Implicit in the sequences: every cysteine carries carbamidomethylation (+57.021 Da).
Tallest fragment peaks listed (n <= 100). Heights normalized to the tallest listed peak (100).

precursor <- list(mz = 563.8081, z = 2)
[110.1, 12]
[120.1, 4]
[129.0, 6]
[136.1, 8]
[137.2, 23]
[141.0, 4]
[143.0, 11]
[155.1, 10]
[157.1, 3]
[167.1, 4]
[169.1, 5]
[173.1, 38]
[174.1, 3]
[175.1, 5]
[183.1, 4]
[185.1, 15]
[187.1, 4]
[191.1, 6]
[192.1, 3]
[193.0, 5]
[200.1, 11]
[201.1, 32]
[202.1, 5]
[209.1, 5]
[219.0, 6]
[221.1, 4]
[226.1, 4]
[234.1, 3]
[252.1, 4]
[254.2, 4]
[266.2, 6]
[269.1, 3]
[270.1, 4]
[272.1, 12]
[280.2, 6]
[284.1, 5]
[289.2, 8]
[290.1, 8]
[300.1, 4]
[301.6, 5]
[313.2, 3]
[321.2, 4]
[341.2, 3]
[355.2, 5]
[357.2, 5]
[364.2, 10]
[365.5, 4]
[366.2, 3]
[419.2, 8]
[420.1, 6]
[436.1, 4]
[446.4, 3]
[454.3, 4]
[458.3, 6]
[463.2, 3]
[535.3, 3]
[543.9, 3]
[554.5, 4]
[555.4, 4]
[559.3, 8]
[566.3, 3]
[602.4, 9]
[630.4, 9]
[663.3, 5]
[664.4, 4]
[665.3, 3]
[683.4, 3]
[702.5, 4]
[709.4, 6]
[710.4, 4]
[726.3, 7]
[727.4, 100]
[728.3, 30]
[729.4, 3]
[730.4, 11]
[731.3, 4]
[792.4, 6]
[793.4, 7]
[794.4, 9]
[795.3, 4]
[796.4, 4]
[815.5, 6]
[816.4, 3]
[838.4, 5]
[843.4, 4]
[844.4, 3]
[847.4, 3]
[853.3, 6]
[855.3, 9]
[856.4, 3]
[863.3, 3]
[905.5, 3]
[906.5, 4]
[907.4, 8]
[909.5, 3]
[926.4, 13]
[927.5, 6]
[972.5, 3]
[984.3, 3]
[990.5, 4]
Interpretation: SLAQPATTTAR(+10.01)
Estimated probability: 0.99
Could also be: nothing close
Modifications: a heavy SILAC label on R11 | Molecular formula: C40[13C]6H81N11[15N]4O17 | Theoretical neutral mass: 1125.6018 Da | Precursor mass error: -0.1 ppm | Share of listed intensity explained: 45% | Cleavages seen: 8 of 10 | Organism: Homo sapiens | Measured neutral mass: 1125.602 Da | Residues whose order the peaks leave open: S1-L2, T9-A10
Explained peaks: [(727.4, "y7"), (173.1, "a2"), (201.1, "b2"), (728.3, "y7 13C"), (185.1, "y1"), (926.4, "y9"), (272.1, "b3"), (364.2, "y7++"), (855.3, "y8"), (630.4, "y6"), (419.2, "y8-H2O++"), (559.3, "y5"), (458.3, "y4"), (709.4, "y7-H2O"), (927.5, "y9 13C"), (357.2, "y3"), (838.4, "y8-NH3"), (183.1, "b2-H2O"), (254.2, "b3-H2O"), (167.1, "y1-H2O"), (856.4, "y8 13C"), (909.5, "y9-NH3")]

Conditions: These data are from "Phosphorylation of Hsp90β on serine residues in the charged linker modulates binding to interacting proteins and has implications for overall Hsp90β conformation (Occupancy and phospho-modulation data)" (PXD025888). Sampled organism(s): Homo sapiens. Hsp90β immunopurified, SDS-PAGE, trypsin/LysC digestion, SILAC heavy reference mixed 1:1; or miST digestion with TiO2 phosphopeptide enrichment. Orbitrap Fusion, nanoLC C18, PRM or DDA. Instrument: Orbitrap Fusion. MS2 resolution: low (0.5 m/z tolerance).